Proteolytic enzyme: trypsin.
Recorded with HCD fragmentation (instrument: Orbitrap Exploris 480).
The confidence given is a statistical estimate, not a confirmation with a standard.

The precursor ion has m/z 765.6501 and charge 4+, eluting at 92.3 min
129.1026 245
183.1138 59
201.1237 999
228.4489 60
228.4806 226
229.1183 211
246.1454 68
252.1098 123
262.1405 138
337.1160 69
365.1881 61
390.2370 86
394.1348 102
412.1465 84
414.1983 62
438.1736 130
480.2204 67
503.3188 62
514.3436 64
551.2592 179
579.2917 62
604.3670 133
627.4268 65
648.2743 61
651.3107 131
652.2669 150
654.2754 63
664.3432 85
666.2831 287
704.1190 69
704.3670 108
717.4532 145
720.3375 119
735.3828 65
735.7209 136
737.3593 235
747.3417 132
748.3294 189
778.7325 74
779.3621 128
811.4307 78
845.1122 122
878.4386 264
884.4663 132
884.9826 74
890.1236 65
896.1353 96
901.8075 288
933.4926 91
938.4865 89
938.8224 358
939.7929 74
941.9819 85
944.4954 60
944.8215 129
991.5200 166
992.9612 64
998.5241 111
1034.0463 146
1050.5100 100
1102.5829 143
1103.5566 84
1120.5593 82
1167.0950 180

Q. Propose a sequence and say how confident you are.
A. DLQGLTVEHAIDSFREGETMILTLKDK (prob. 99%)

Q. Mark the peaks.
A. y1-H2O (129.10), a2 (201.12), b2 (229.12), y2 (262.14), y3 (390.24), b4 (414.20), y4 (503.32), y5 (604.37), y6 (717.45), y19+++ (735.38), y19+++ M+1 (735.72), y21+++ (811.43), y22+++ (845.11), y15++ (884.47), y24+++ (901.81), b25+++ (933.49), y16++ (941.98), y25+++ (944.50), y25+++ M+1 (944.82), y17++ (998.52), y18++ (1034.05), y19++ (1102.58), y20++ (1167.10)

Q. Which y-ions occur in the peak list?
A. y2, y3, y4, y5, y6, y15, y16, y17, y18, y19, y20, y21, y22, y24 and y25.

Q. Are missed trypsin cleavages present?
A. Cleavage was missed after R15 and K25, for a total of 2.

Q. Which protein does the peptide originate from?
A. U4/U6.U5 tri-snRNP-associated protein 1 (SART1, O43290), residues 253 to 279.